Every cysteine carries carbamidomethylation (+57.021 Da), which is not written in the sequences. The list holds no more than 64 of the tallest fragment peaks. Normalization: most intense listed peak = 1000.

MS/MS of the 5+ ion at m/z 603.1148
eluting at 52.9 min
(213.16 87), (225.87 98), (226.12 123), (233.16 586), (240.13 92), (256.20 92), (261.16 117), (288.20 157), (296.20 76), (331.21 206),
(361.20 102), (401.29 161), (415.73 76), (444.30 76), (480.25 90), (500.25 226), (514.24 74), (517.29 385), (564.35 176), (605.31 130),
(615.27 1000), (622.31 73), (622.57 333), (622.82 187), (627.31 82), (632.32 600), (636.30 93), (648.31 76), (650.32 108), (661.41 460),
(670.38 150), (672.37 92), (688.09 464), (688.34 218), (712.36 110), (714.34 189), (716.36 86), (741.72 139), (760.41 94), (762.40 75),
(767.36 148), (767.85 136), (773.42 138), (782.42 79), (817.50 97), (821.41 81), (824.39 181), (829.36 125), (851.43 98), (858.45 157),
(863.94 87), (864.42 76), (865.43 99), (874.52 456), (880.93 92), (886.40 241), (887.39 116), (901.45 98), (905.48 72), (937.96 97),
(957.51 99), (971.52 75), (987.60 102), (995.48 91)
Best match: DRLDDVDGIVLTHGHEDHIGGVPYLLR [0.99]
PTMs: none | Molecular formula: C132H207N39O42 | Calculated monoisotopic mass: 3010.5261 Da | Mass error: +3.8 ppm | Bonds covered: 13 of 26 | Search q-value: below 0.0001 | Measured neutral mass: 3010.538 Da
Ions assigned: {"615.27": "b5", "661.41": "y5", "874.52": "y8", "886.40": "b8", "500.25": "b4", "331.21": "y5 2+", "714.34": "b6", "564.35": "y4", "401.29": "y3", "288.20": "y2", "829.36": "b7", "987.60": "y9", "957.51": "y17 2+", "817.50": "y7", "716.36": "b13-H2O 2+"}

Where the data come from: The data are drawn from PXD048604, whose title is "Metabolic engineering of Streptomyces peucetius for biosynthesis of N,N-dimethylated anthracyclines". The sample derives from Streptomyces peucetius subsp. caesius. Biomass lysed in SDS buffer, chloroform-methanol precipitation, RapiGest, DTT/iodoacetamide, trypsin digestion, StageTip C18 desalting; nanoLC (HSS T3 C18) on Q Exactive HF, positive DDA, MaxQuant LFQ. Proteolytic enzyme: trypsin. Instrument = Q Exactive HF; fragmentation = HCD.